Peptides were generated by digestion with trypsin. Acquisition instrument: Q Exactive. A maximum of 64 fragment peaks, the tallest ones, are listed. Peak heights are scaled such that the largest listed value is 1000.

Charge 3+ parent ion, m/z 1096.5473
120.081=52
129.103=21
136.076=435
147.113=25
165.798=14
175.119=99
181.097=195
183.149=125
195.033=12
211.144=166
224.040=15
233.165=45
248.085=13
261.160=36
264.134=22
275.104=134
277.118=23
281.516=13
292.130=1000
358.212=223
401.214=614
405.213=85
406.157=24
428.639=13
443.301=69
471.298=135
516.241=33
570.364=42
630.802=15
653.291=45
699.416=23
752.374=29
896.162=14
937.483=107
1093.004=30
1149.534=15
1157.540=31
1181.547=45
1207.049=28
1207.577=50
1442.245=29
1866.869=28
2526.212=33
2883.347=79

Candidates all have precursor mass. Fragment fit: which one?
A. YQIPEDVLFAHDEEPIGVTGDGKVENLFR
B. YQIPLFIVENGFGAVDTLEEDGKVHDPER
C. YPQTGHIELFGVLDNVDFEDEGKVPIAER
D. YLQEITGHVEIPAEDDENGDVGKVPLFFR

B
Matches (b and y ions) = 3 for A, 14 for B, 1 for C and 2 for D.

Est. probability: 0.99
Explained peaks: y1 175.119, y3 401.214, y4 516.241, y5 653.291, y6 752.374, y8 937.483, y10 1181.547, y17 1866.869, y20^2 1093.004, y21^2 1157.540, y22^2 1207.049, y23 2526.212, b2 292.130, b3 405.213, b2-NH3 275.104, a2 264.134, IP-CO internal 183.149, IP internal 211.144, LF-CO internal 233.165, LF internal 261.160, PLF internal 358.212, IPLF internal 471.298, PLFIV internal 570.364, immonium F 120.081, immonium Y 136.076